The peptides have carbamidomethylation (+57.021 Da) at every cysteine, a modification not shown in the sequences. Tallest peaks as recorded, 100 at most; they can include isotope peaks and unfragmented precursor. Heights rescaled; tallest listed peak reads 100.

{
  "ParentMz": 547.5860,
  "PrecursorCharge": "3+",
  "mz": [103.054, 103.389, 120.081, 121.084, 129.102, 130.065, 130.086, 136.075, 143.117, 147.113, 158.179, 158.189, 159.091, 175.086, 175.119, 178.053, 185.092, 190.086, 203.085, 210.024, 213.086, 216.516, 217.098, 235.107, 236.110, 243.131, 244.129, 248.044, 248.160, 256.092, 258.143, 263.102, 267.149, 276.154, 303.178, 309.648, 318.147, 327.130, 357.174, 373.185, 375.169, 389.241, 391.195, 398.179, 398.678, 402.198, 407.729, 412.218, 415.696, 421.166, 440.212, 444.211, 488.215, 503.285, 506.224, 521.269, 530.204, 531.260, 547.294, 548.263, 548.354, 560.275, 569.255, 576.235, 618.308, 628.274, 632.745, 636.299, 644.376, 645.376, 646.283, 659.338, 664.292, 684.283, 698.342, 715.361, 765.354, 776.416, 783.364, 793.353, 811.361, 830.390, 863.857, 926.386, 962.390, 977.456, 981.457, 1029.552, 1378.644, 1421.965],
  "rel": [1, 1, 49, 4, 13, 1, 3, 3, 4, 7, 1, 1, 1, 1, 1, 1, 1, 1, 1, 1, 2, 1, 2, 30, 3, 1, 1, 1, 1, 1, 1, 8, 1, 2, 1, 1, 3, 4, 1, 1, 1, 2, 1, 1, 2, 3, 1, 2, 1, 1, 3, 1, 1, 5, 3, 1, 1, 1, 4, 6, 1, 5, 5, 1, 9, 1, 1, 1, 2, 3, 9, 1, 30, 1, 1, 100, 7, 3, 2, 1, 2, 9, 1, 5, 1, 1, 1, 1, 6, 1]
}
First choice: DFKDGTFDPDNLEK, 99%
Molecular formula: C72H105N17O27
Precursor mass error: -0.2 ppm
Intensity explained: 82%
Protein: Large ribosomal subunit protein mL41 (MRPL41, Q8IXM3)
Residues: 103-116
Measured neutral mass: 1639.736 Da
Residues the ladder does not order: D1-F2, G5-T6
Marked peaks:
y6	715.361
imm F	120.081
b6	664.292
a2	235.107
y1-18	129.102
y5	618.308
b6-18	646.283
y7	830.390
b2	263.102
y1	147.113
y12	1378.644
internal PDNLE	569.255
b8	926.386
y4	503.285
internal PDN	327.130
imm F isotope	121.084
b4	506.224
y1-17	130.086
a2 isotope	236.110
internal PDNL	440.212
internal KDGT	402.198
a7	783.364
y2	276.154
b7	811.361
y3	389.241
internal DP	213.086
y7(2+)	415.696
y2-18	258.143
internal KD	244.129
internal DP-28	185.092
b4-18	488.215
internal NLE	357.174
b3	391.195
b7-18	793.353
b3-18	373.185
y8	977.456
a6	636.299
internal LE	243.131

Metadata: Species sampled: Homo sapiens. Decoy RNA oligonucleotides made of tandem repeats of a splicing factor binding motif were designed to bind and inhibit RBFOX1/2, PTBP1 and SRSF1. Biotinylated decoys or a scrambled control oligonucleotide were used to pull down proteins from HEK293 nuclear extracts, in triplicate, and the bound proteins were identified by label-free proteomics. Sample details: strain: HEK293; material: nuclear extract; extract: biotinylated RNA oligonucleotide pull-down. Digested with trypsin. The mass spectrometer used for acquisition was Q Exactive. Where isotope peaks gave a fragment's charge, it was converted to its singly charged m/z.